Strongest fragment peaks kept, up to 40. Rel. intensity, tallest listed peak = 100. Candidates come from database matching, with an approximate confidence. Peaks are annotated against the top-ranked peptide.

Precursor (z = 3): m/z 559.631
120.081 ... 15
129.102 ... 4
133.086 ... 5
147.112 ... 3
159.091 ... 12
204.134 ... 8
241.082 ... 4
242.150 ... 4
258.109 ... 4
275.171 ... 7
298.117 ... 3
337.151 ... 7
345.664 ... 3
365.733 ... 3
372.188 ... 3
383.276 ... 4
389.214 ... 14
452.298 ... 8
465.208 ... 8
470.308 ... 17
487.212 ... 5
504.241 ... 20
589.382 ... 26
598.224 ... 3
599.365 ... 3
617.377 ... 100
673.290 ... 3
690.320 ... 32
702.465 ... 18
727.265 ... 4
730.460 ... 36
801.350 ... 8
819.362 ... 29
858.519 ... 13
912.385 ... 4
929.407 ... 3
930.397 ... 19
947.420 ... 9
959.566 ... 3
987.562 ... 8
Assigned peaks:
- 147.112: y1 +K
- 204.134: y2 +G
- 275.171: y3 +A
- 389.214: y4 +N
- 504.241: y5 +D
- 690.320: y6 +W
- 345.664: y6^2+
- 819.362: y7 +E
- 947.420: y8 +Q
- 383.276: b3 +RLL
- 470.308: b4 +S
- 617.377: b5 +F
- 730.460: b6 +L
- 365.733: b6^2+
- 858.519: b7 +Q
- 987.562: b8 +E
- 129.102: y1-H2O
- 372.188: y4-NH3
- 487.212: y5-NH3
- 673.290: y6-NH3
- 337.151: y6-NH3^2+
- 801.350: y7-H2O
- 929.407: y8-H2O
- 930.397: y8-NH3
- 465.208: y8-H2O^2+
- 452.298: b4-H2O
- 599.365: b5-H2O
- 589.382: a5
- 702.465: a6
- 959.566: a8
- 242.150: LQ internal
- 258.109: QE internal
- 120.081: immonium F
- 159.091: immonium W
Proposed sequence: RLLSFLQEWDNAGK - 0.99
Modified residues: none
Chemical formula: C76H117N21O22
Share of listed intensity explained: 95%
Bond coverage: 11 of 13
Source protein: Armadillo-like helical domain containing protein 1 (ARMH1, Q6PIY5)
Protein's organism: Homo sapiens
Neutral mass: 1675.871 Da

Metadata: Organism: Homo sapiens. Frag. method: HCD.